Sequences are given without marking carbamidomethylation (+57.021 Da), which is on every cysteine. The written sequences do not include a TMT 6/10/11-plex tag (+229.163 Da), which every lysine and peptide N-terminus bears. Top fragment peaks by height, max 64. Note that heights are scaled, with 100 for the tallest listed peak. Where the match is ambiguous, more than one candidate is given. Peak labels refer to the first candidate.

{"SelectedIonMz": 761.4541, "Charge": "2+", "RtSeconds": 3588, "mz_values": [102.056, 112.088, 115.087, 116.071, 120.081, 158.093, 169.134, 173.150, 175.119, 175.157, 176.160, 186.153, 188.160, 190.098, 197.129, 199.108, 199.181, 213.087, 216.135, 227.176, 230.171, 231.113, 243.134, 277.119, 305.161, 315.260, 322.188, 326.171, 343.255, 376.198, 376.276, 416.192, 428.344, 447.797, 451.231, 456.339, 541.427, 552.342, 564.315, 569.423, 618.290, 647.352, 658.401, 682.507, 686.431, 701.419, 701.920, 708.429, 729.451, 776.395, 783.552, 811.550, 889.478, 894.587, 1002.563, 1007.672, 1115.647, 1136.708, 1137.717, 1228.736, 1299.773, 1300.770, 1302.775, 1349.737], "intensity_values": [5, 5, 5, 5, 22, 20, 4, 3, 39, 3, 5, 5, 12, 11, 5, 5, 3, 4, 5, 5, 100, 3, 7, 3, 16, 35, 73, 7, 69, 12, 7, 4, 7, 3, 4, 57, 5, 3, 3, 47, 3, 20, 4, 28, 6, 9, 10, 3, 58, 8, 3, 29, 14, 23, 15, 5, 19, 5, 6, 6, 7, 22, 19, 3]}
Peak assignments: 175.119 y1 | 322.188 y2 | 451.231 y3 | 564.315 y4 | 343.255 b1 | 456.339 b2 | 569.423 b3 | 682.507 b4 | 811.550 b5 | 158.093 y1-NH3 | 305.161 y2-NH3 | 647.352 y5-CH4SO | 776.395 y6-CH4SO | 889.478 y7-CH4SO | 1002.563 y8-CH4SO | 1115.647 y9-CH4SO | 894.587 b6-CH4SO | 1007.672 b7-CH4SO | 1136.708 b8-CH4SO | 315.260 a1 | 428.344 a2 | 541.427 a3 | 783.552 a5 | 729.451 parent-CH4SO++ | 199.181 internal-LL-CO | 227.176 internal-LL | 243.134 internal-LE | 277.119 internal-EF | 102.056 immonium E | 112.088 immonium R-NH3 | 120.081 immonium F | 230.171 cleaved tag | 1137.717 b8-CH4SO isotope
Match: LLLLEM(ox)IEFR [99%]
Mods: oxidation on M6; Chemical formula: C68[13C]4H121N14[15N]O18S; Calculated mass: 1520.8839 Da; Bonds covered: 9 of 9; From protein: MIF4G domain-containing protein (Mif4gd, Q3UBZ5); Position in protein: 193-202; Neutral mass: 1520.894 Da; Residues whose order the peaks leave open: none

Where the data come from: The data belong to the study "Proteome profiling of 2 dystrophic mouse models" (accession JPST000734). Organism: Mus musculus. Experimental condition: strain: C57BL/6 background; material: tibialis anterior muscle; health: mixed: healthy and Duchenne muscular dystrophy models; time: 16 weeks of age; multiplexed genotypes: wild type, mdx, mdx52 (3 mice each); fraction: IEF fraction 52. Proteins were cut into peptides with trypsin. Mass spectrometer: Q Exactive. Fragmentation method: HCD.